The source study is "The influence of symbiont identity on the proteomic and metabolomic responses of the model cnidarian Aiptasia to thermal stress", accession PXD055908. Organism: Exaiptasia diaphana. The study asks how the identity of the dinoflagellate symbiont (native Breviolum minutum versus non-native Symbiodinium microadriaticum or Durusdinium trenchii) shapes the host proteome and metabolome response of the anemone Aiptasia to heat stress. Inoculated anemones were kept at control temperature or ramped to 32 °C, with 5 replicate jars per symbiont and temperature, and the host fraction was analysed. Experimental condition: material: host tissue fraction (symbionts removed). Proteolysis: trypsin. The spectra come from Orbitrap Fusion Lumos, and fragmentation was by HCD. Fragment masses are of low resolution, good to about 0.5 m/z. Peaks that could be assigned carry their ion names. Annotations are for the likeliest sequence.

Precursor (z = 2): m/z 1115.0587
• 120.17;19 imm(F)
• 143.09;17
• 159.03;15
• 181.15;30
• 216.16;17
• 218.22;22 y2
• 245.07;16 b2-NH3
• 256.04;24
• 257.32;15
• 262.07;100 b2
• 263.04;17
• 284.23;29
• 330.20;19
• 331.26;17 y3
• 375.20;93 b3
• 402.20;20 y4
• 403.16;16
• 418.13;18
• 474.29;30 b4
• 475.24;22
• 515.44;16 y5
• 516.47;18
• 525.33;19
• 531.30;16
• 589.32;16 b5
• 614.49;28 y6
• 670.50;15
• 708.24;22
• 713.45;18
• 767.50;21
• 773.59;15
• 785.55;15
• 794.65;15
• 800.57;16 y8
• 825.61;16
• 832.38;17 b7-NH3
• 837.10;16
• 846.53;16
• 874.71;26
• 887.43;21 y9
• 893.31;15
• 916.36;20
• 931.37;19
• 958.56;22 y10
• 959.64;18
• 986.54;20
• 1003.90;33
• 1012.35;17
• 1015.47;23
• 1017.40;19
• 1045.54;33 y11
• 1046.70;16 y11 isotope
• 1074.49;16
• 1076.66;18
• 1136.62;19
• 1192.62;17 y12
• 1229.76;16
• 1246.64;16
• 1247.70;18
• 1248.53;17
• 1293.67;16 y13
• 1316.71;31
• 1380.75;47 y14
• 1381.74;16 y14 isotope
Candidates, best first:
1. NM[+15.9949]LVDFLSTM[+15.9949]SASADVLALAK (confident, 99%)
Calculated mass: 2228.1069 Da
Mass error: -1.8 ppm
Bonds covered: 16 of 20
Observed mass: 2228.103 Da
Order taken from the database: N1-M2, F6-L7, A14-D15, A20-K21